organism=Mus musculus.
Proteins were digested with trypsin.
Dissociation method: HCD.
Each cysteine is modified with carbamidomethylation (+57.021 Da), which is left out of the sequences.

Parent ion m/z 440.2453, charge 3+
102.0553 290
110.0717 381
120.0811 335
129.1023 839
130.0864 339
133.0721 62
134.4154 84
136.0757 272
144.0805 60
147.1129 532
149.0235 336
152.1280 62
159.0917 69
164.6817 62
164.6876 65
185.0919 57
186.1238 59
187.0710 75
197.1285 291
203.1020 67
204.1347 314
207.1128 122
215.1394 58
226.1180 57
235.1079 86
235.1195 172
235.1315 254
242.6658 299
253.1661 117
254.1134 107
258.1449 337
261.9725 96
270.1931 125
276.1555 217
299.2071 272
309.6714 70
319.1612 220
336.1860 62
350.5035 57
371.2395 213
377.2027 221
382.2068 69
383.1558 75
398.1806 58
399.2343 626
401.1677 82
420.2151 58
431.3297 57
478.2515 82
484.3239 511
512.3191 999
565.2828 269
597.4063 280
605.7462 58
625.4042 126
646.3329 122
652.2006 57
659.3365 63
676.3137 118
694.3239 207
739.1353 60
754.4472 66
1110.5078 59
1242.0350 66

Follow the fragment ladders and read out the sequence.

Precursor m/z 440.2453 at 3+ works out to 1317.714 Da neutral mass.

From the C-terminus, the y series, with water plus one proton (19.018) as its origin:
y1 147.1129: +128.0951 = K
y2 276.1555: +129.0426 = E
y3 377.2027: +101.0472 = T
y4 478.2515: +101.0488 = T
y5 565.2828: +87.0313 = S
y6 694.3239: +129.0411 = E
Last y ion to MH+: 624.40 = an unassigned stretch

b ladder, starting at 1.007 for a proton, read from the N-terminus:
b2 270.1931: +269.1858 = maybe L/I + R; order not shown
b3 399.2343: +129.0412 = E
b4 512.3191: +113.0848 = L/I
b5 625.4042: +113.0851 = L/I
b6 754.4472: +129.0430 = E

Combined: (269.1858 Da)ELLESTTEK. These steps give only the mass of each gap. L = Leu or Ile.

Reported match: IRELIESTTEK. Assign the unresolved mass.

Gap 269.1858 -> IR (269.185)
The peptide's calculated mass is 1317.714 Da.

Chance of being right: 99%
Labelled peaks:
y1+: 147.1129
y2+: 276.1555
y3+: 377.2027
y4+: 478.2515
y5+: 565.2828
y6+: 694.3239
b2+: 270.1931
b3+: 399.2343
b4+: 512.3191
b5+: 625.4042
b6+: 754.4472
y1-H2O+: 129.1023
y1-NH3+: 130.0864
y2-H2O+: 258.1449
y6-H2O+: 676.3137
b2-NH3+: 253.1661
b3-NH3+: 382.2068
a3+: 371.2395
a4+: 484.3239
a5+: 597.4063
E immonium: 102.0553